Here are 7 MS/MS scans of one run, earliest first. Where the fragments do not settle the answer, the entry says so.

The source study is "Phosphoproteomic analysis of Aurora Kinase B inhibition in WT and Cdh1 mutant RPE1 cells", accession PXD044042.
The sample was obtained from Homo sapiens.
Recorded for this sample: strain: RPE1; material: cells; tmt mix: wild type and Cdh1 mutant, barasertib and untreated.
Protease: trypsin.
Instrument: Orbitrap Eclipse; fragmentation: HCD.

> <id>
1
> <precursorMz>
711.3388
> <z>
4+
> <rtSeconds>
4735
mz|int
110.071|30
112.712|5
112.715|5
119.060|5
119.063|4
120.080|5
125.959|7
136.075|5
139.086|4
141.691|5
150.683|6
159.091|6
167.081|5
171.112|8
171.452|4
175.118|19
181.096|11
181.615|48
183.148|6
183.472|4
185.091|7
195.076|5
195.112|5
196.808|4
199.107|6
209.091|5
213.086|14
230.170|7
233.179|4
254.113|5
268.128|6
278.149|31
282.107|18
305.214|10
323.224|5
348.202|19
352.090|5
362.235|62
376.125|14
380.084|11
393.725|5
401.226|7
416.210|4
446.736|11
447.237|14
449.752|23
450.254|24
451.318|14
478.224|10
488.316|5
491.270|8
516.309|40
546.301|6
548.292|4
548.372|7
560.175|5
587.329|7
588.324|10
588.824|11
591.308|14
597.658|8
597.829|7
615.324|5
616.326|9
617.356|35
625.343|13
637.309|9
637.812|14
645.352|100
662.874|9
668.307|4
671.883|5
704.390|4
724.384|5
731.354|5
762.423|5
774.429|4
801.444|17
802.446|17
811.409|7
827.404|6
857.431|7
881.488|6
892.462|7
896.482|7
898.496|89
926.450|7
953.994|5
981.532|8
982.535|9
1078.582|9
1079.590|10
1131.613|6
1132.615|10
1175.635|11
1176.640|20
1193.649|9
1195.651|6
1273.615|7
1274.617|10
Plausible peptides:
  (tmtpro)-GPGEPDS(ph)PTPLHPPT(ph)PPILSTDR [medium, 75%]
  (tmtpro)-GPGEPDSPT(ph)PLHPPT(ph)PPILSTDR [very low, 20%]
The site of the modification is ambiguous.
Measured neutral mass: 2841.326 Da
Annotated peaks, assuming the first: [(110.071, "immonium H"), (171.112, "internal-PT-CO"), (175.118, "y1"), (181.096, "internal-PT-H2O"), (185.091, "internal-PD-CO"), (195.112, "internal-PP"), (199.107, "internal-PT"), (213.086, "internal-PD"), (305.214, "cleaved tag"), (348.202, "internal-PLH"), (362.235, "b1"), (376.125, "internal-PPT(ph)"), (380.084, "internal-PDS(ph)"), (401.226, "y7++"), (449.752, "y8++"), (450.254, "y8++ M+1"), (478.224, "y4"), (488.316, "a3"), (491.270, "y9-H3PO4++"), (516.309, "b3"), (546.301, "internal-PTPLH"), (588.324, "y11-H3PO4++"), (588.824, "y11-H3PO4++ M+1"), (591.308, "y5"), (617.356, "a4"), (637.309, "y11++"), (645.352, "b4"), (704.390, "y6"), (801.444, "y7"), (802.446, "y7 M+1"), (857.431, "b6"), (898.496, "y8"), (926.450, "b7-H3PO4"), (981.532, "y9-H3PO4"), (982.535, "y9-H3PO4 M+1"), (1078.582, "y10-H3PO4"), (1079.590, "y10-H3PO4 M+1"), (1175.635, "y11-H3PO4"), (1273.615, "y11"), (1274.617, "y11 M+1")]

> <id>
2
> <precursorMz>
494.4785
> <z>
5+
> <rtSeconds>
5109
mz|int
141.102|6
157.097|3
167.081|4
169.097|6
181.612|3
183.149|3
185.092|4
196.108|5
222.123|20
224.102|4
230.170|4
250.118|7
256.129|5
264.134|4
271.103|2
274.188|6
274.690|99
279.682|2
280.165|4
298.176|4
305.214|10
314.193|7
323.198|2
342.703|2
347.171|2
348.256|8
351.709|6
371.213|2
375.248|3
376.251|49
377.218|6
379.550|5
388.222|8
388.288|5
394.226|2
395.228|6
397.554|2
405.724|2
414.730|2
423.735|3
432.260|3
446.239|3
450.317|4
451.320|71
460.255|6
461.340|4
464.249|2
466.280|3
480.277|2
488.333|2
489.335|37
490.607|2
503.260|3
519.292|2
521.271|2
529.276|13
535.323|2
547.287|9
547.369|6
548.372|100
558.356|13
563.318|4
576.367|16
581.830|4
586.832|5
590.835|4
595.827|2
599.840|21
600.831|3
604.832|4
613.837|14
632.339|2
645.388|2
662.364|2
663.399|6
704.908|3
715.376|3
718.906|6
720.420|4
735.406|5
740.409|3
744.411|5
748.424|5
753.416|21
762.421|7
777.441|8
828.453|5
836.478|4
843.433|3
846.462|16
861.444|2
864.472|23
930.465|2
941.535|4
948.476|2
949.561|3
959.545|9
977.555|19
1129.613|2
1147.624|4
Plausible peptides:
  (tmtpro)-ALSSGGSITSPPLS(ph)PALPK(tmtpro) [low, 60%]
  (tmtpro)-ALSSGGSITS(ph)PPLSPALPK(tmtpro) [very low, 35%]
The site of the modification is ambiguous.
Measured neutral mass: 2467.356 Da
Annotated peaks, assuming the first: [(141.102, "internal-PA-CO"), (157.097, "internal-SP-CO"), (167.081, "internal-SP-H2O"), (169.097, "internal-PA"), (185.092, "internal-SP"), (274.690, "y2++"), (305.214, "cleaved tag"), (348.256, "a1"), (376.251, "b1"), (395.228, "internal-SPPL"), (451.320, "y1"), (461.340, "a2"), (489.335, "b2"), (548.372, "y2"), (558.356, "b3-H2O"), (576.367, "b3"), (645.388, "b4-H2O"), (663.399, "b4"), (720.420, "b5"), (777.441, "b6"), (836.478, "a7"), (846.462, "y13++"), (864.472, "b7"), (941.535, "y17-H3PO4++"), (949.561, "a8"), (959.545, "b8-H2O"), (977.555, "b8"), (1147.624, "b10-H2O")]

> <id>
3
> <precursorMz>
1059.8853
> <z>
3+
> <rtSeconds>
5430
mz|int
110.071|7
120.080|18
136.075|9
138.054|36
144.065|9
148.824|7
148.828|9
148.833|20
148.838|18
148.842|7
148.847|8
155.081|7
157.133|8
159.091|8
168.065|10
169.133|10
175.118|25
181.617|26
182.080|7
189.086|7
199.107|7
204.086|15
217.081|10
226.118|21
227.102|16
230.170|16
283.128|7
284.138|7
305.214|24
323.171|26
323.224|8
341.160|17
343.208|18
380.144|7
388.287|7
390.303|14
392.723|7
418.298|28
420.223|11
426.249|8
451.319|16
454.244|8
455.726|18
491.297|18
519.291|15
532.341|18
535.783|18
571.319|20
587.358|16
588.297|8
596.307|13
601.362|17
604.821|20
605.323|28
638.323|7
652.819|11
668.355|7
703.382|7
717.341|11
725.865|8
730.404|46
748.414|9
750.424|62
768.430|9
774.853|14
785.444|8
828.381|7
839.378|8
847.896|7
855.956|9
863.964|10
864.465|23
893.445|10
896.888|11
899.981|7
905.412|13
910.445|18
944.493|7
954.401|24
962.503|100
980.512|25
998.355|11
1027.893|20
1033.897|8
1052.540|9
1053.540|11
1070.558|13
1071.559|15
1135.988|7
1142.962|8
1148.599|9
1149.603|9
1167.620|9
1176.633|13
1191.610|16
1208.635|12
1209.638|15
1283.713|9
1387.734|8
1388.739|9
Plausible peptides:
  (tmtpro)-LNS(ph)EPWGLVAPPQPVPPTEGRPGIER [fairly high, 90%]
Modifications: a TMTpro tag on the N-terminus and phosphorylation on S3; Calculated monoisotopic mass: 3176.6344 Da; Bonds covered: 8 of 25; Measured neutral mass: 3176.634 Da
Annotated peaks: [(159.091, "immonium W"), (175.118, "y1"), (305.214, "cleaved tag"), (390.303, "a1"), (392.723, "y7++"), (418.298, "b1"), (532.341, "b2"), (571.319, "y5"), (596.307, "y11-NH3++"), (601.362, "b3-H3PO4"), (604.821, "y11++"), (605.323, "y11++ M+1"), (730.404, "b4-H3PO4"), (828.381, "b4"), (863.964, "y16++"), (1070.558, "b7-H3PO4"), (1071.559, "b7-H3PO4 M+1"), (1191.610, "y11-NH3"), (1208.635, "y11"), (1209.638, "y11 M+1"), (1387.734, "y13-NH3"), (1388.739, "y13-NH3 M+1")]

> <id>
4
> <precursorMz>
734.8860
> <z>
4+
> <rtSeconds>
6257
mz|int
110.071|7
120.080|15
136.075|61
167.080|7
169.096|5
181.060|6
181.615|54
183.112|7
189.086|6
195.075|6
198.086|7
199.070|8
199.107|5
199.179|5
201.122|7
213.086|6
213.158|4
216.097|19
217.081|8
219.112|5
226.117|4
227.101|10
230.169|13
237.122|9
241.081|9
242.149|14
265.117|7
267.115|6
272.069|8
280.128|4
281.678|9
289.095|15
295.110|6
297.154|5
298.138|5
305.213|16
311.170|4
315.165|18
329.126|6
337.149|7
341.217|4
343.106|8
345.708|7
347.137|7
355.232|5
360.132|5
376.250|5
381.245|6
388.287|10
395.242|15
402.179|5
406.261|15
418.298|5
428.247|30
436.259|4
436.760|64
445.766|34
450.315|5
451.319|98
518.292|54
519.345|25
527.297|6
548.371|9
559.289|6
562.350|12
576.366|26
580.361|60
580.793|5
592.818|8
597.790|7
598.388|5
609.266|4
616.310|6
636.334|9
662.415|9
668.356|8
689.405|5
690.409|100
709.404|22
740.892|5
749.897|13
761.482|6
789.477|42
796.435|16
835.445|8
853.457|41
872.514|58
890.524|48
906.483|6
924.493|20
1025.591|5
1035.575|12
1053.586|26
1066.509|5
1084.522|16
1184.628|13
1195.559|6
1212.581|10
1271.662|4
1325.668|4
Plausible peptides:
  (tmtpro)-TLGNVTYMSQVLIQC(cam)AGSEEK(tmtpro) [high, 99%]
Modifications: a TMTpro tag on the N-terminus, carbamidomethylation on C15 and a TMTpro tag on K21; Calculated monoisotopic mass: 2935.5280 Da; Bonds covered: 18 of 20; Measured neutral mass: 2935.515 Da
Annotated peaks: [(136.075, "immonium Y"), (183.112, "internal-VT-H2O"), (189.086, "internal-SE-CO"), (198.086, "internal-SQ-H2O"), (199.070, "internal-SE-H2O"), (201.122, "internal-VT"), (213.158, "internal-VL"), (216.097, "internal-SQ"), (217.081, "internal-SE"), (237.122, "internal-TY-CO"), (242.149, "internal-IQ"), (265.117, "internal-TY"), (267.115, "internal-YM-CO"), (281.678, "y2-H2O++"), (289.095, "internal-QC(cam)"), (295.110, "internal-YM"), (297.154, "internal-NVT-H2O"), (305.213, "cleaved tag"), (315.165, "internal-NVT"), (329.126, "internal-MSQ-H2O"), (341.217, "internal-QVL"), (347.137, "internal-MSQ"), (355.232, "internal-LIQ"), (360.132, "internal-QC(cam)A"), (402.179, "internal-IQC(cam)"), (406.261, "b1"), (428.247, "internal-SQVL"), (451.319, "y1"), (519.345, "b2"), (548.371, "a3"), (562.350, "y2-H2O"), (576.366, "b3"), (580.361, "y2"), (597.790, "y8-H2O++"), (662.415, "a4"), (690.409, "b4"), (709.404, "y3"), (761.482, "a5"), (789.477, "b5"), (796.435, "y4"), (835.445, "y5-H2O"), (853.457, "y5"), (872.514, "b6-H2O"), (890.524, "b6"), (906.483, "y6-H2O"), (924.493, "y6"), (1025.591, "a7"), (1035.575, "b7-H2O"), (1053.586, "b7"), (1066.509, "y7-H2O"), (1084.522, "y7"), (1184.628, "b8"), (1195.559, "y8-NH3"), (1212.581, "y8"), (1271.662, "b9"), (1325.668, "y9")]

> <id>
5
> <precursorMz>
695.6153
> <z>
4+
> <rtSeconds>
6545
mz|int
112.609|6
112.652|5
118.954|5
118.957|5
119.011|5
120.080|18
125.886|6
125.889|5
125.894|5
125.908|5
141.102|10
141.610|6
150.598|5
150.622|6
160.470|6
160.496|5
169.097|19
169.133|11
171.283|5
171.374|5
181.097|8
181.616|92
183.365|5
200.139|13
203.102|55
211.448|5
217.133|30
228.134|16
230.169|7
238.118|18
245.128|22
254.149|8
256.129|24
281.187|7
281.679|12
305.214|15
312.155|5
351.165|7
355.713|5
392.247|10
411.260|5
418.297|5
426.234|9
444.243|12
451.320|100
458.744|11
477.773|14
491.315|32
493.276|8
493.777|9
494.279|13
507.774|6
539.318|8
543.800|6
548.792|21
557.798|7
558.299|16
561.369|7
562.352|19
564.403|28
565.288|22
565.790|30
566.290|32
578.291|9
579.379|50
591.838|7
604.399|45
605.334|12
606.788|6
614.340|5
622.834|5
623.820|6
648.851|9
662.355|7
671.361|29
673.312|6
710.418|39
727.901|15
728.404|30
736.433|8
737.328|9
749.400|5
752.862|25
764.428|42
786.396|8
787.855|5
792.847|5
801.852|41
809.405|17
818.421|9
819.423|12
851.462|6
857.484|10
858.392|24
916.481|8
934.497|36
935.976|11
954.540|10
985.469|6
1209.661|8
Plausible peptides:
  (tmtpro)-SVLC(cam)ST(ph)PTINIPASPFMQK(tmtpro) [fairly high, 90%]
  (tmtpro)-SVLC(cam)STPT(ph)INIPASPFMQK(tmtpro) [very low, 5%]
The site of the modification is ambiguous.
Modifications: a TMTpro tag on the N-terminus, carbamidomethylation on C4, phosphorylation on T6 and a TMTpro tag on K19; Calculated monoisotopic mass: 2778.4347 Da; Bonds covered: 11 of 18; Measured neutral mass: 2778.432 Da
Annotated peaks, assuming the first: [(120.080, "immonium F"), (238.118, "internal-PAS-H2O"), (256.129, "internal-PAS"), (281.679, "y2-NH3++"), (305.214, "cleaved tag"), (355.713, "y3++"), (392.247, "b1"), (426.234, "internal-PTIN"), (451.320, "y1"), (477.773, "y5++"), (491.315, "b2"), (539.318, "internal-PTINI"), (561.369, "y2-H2O"), (562.352, "y2-NH3"), (579.379, "y2"), (604.399, "b3"), (605.334, "y8++"), (710.418, "y3"), (736.433, "a4"), (764.428, "b4"), (851.462, "b5"), (857.484, "y4"), (934.497, "b6-H3PO4"), (954.540, "y5"), (1209.661, "y8")]

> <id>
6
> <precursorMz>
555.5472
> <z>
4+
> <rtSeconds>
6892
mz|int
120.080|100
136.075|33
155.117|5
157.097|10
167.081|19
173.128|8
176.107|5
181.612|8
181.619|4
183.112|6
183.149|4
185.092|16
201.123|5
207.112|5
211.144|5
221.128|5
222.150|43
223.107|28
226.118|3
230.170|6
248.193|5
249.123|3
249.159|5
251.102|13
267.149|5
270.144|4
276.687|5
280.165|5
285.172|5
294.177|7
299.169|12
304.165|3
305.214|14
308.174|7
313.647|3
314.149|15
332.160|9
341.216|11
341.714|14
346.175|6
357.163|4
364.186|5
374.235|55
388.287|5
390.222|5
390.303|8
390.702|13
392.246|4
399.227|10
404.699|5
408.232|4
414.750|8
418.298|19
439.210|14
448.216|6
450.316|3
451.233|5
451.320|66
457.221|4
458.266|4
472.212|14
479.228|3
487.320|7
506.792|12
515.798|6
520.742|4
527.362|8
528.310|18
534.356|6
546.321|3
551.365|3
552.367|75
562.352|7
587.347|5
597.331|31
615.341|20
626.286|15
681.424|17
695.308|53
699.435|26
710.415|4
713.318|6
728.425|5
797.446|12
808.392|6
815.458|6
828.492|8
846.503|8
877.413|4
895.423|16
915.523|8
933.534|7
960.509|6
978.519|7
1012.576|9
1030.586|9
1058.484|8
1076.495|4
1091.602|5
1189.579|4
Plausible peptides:
  (tmtpro)-S(ph)PGSISYLPSFFTK(tmtpro) [high, 99%]
Modifications: a TMTpro tag on the N-terminus, phosphorylation on S1 and a TMTpro tag on K14; Calculated monoisotopic mass: 2218.1572 Da; Bonds covered: 10 of 13; Measured neutral mass: 2218.160 Da
Annotated peaks: [(120.080, "immonium F"), (136.075, "immonium Y"), (157.097, "internal-PS-CO"), (167.081, "internal-PS-H2O"), (173.128, "internal-SI-CO"), (183.112, "internal-SI-H2O"), (183.149, "internal-LP-CO"), (185.092, "internal-PS"), (201.123, "internal-SI"), (211.144, "internal-LP"), (221.128, "internal-FT-CO"), (223.107, "internal-SY-CO"), (249.123, "internal-FT"), (251.102, "internal-SY"), (276.687, "y2++"), (305.214, "cleaved tag"), (314.149, "internal-PSF-H2O"), (332.160, "internal-PSF"), (341.216, "y3-H2O++"), (346.175, "internal-ISY-H2O"), (364.186, "internal-ISY"), (399.227, "y11++++"), (414.750, "y4-H2O++"), (451.320, "y1"), (458.266, "y5-H2O++"), (472.212, "b1"), (479.228, "internal-PSFF"), (506.792, "y6-H2O++"), (515.798, "y6++"), (528.310, "b3-H3PO4"), (534.356, "y2-H2O"), (552.367, "y2"), (615.341, "b4-H3PO4"), (626.286, "b3"), (681.424, "y3-H2O"), (695.308, "b4-H2O"), (699.435, "y3"), (713.318, "b4"), (728.425, "b5-H3PO4"), (797.446, "y11++"), (808.392, "b5-H2O"), (815.458, "b6-H3PO4"), (828.492, "y4-H2O"), (846.503, "y4"), (895.423, "b6-H2O"), (915.523, "y5-H2O"), (933.534, "y5"), (978.519, "b7-H3PO4"), (1012.576, "y6-H2O"), (1030.586, "y6"), (1058.484, "b7-H2O"), (1076.495, "b7"), (1091.602, "b8-H3PO4"), (1189.579, "b8")]

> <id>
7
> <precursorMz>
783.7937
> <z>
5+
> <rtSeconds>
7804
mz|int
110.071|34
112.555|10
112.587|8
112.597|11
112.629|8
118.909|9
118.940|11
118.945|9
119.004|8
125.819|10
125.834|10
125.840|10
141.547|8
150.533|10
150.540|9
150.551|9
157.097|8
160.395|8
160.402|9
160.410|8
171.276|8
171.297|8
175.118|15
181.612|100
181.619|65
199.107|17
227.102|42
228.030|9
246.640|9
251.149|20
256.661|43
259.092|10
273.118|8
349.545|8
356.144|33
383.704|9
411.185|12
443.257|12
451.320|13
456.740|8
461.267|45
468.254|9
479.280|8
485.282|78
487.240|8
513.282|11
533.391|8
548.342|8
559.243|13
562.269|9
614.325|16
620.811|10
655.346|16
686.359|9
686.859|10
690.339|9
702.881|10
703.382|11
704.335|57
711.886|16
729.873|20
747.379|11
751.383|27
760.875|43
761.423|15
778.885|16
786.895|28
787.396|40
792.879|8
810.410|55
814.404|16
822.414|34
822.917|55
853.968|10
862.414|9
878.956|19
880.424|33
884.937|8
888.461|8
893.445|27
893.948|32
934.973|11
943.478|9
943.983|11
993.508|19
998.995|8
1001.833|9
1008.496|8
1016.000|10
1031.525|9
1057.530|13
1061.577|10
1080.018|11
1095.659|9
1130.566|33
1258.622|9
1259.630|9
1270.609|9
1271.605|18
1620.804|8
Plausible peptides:
  (tmtpro)-SS(ph)PPEQIFHLVPSPEELANSLQHLEHEPVNR [low, 55%]
  (tmtpro)-S(ph)SPPEQIFHLVPSPEELANSLQHLEHEPVNR [low, 40%]
The site of the modification is ambiguous.
Measured neutral mass: 3913.932 Da
Annotated peaks, assuming the first: [(110.071, "immonium H"), (175.118, "y1"), (199.107, "internal-PE-CO"), (227.102, "internal-PE"), (251.149, "internal-HL"), (259.092, "internal-EE"), (273.118, "internal-ANS"), (356.144, "internal-PEE"), (411.185, "internal-PSPE"), (461.267, "b2-H3PO4"), (468.254, "y4-NH3"), (485.282, "y4"), (559.243, "b2"), (614.325, "y5"), (620.811, "y10-H2O++"), (655.346, "b9-H3PO4++"), (686.359, "y11++"), (686.859, "y11++ M+1"), (704.335, "b9++"), (711.886, "b10-H3PO4++"), (729.873, "y12++"), (751.383, "y6"), (760.875, "b10++"), (761.423, "b11-H3PO4++"), (786.895, "y13++"), (787.396, "y13++ M+1"), (810.410, "b11++"), (822.414, "y14++"), (822.917, "y14++ M+1"), (862.414, "y7-H2O"), (878.956, "y15++"), (880.424, "y7"), (893.445, "b13-H2O++"), (893.948, "b13-H2O++ M+1"), (943.478, "y16++"), (943.983, "y16++ M+1"), (993.508, "y8"), (998.995, "y17-H2O++"), (1080.018, "b16++"), (1130.566, "y9"), (1258.622, "y10"), (1259.630, "y10 M+1"), (1270.609, "b8")]